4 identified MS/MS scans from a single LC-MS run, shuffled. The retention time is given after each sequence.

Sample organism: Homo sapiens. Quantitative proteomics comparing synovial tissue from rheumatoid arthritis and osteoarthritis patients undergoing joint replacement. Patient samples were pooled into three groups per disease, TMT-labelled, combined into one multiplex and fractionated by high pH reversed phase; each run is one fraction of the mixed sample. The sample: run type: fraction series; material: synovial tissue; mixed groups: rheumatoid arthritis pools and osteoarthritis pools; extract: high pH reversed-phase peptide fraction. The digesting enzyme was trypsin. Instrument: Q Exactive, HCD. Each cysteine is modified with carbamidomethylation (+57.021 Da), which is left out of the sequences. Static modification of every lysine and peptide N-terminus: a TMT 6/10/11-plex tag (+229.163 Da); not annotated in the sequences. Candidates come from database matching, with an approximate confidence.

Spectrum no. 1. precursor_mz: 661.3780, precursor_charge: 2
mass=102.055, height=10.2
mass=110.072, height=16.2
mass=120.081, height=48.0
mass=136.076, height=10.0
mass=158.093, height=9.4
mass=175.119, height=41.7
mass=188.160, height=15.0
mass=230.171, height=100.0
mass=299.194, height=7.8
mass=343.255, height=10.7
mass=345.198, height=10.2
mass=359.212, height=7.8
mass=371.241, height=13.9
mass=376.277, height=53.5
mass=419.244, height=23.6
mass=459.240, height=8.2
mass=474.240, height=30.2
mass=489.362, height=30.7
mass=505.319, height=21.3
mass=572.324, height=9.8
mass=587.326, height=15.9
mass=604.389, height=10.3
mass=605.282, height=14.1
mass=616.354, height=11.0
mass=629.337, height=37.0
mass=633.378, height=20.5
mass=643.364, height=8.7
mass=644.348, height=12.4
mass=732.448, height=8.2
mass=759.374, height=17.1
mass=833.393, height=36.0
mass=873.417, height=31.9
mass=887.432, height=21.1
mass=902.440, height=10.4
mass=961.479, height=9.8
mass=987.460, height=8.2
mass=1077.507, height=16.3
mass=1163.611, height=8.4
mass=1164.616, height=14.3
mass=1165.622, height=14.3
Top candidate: EDMIDIK
Reliability: near certain, 99%
Fragment annotation: 376.28 = y1 +K, 489.36 = y2 +I, 604.39 = y3 +D, 359.21 = b1 +E, 474.24 = b2 +D, 605.28 = b3 +M, 833.39 = b5 +ID, 102.06 = immonium E, 230.17 = tag ion
Eluted at 36.1 min

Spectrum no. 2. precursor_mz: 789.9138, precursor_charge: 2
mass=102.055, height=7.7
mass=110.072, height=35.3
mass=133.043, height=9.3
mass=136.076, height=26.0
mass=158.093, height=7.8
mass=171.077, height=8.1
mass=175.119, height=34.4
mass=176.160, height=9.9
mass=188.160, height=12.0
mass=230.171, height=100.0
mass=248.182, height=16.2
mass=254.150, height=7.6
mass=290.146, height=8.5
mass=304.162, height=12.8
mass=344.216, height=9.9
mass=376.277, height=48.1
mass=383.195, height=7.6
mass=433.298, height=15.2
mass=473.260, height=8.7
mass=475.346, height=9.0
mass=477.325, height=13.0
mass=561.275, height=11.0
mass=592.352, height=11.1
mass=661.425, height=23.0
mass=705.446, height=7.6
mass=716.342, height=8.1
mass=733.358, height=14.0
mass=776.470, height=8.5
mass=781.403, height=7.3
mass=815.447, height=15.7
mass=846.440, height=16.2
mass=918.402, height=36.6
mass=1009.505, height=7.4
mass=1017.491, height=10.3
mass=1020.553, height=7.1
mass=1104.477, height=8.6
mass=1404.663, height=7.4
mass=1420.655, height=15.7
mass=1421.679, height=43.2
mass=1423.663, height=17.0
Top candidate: NEGGESDWVK
Reliability: near certain, 99%
Fragment annotation: 376.28 = y1 +K, 475.35 = y2 +V, 661.43 = y3 +W, 344.22 = b1 +N, 473.26 = b2 +E, 716.34 = b5 +GGE, 918.40 = b7 +SD, 1104.48 = b8 +W, 781.40 = p-NH3++, 102.06 = immonium E, 230.17 = tag ion
Likely also present: SEDTALYYCAR, 2+, precursor 789.38. Ions: 175.12 = y1, 561.28 = b3, 733.36 = b5, 846.44 = b6, 1009.51 = b7, 1017.49 = y8
Eluted at 26.8 min

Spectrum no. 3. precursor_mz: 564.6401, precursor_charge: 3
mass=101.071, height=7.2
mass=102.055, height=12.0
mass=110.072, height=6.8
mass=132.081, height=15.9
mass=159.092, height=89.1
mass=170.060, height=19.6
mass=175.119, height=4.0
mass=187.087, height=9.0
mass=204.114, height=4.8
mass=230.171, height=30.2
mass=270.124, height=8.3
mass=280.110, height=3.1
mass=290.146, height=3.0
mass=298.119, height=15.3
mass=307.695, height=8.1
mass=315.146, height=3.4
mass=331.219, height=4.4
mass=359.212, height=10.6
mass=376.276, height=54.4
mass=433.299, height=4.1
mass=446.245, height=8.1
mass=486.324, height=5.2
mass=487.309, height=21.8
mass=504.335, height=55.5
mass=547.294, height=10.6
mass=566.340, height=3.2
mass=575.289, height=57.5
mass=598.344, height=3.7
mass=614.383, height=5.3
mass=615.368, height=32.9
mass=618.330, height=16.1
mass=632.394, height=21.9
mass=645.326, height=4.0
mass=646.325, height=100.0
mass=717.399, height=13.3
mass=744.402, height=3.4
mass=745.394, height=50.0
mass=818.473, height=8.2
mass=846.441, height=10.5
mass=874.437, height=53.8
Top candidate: ESEAVEWQQK
Reliability: near certain, 99%
Fragment annotation: 376.28 = y1 +K, 504.34 = y2 +Q, 632.39 = y3 +Q, 818.47 = y4 +W, 359.21 = b1 +E, 446.25 = b2 +S, 575.29 = b3 +E, 646.33 = b4 +A, 745.39 = b5 +V, 874.44 = b6 +E, 486.32 = y2-H2O, 487.31 = y2-NH3, 614.38 = y3-H2O, 615.37 = y3-NH3, 331.22 = a1, 547.29 = a3, 618.33 = a4, 717.40 = a5, 846.44 = a6, 315.15 = int. WQ, 101.07 = immonium Q, 102.06 = immonium E, 159.09 = immonium W, 230.17 = tag ion
Eluted at 27.5 min

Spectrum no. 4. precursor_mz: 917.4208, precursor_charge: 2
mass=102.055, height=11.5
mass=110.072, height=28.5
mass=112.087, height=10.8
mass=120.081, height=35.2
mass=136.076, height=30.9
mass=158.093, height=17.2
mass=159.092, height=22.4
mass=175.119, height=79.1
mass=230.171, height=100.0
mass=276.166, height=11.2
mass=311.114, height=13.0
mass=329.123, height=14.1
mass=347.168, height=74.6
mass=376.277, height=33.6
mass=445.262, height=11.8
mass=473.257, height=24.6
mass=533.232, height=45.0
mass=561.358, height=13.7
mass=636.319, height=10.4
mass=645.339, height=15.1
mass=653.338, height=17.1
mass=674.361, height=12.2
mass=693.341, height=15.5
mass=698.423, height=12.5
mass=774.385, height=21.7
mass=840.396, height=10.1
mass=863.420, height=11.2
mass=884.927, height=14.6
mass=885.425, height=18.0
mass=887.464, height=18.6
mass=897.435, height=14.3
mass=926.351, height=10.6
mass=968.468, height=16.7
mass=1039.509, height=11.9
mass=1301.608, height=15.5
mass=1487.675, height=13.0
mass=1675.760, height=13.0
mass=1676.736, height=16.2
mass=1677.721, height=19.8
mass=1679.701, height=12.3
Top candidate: GGEYGFGAAFDADGDR
Reliability: near certain, 99%
Fragment annotation: 175.12 = y1 +R, 347.17 = y3 +GD, 533.23 = y5 +AD, 473.26 = b3 +GGE, 636.32 = b4 +Y, 693.34 = b5 +G, 897.44 = b7 +FG, 968.47 = b8 +A, 1039.51 = b9 +A, 1301.61 = b11 +FD, 1487.68 = b13 +AD, 158.09 = y1-NH3, 445.26 = a3, 102.06 = immonium E, 112.09 = immonium R-NH3, 120.08 = immonium F, 136.08 = immonium Y, 230.17 = tag ion
Eluted at 38.6 min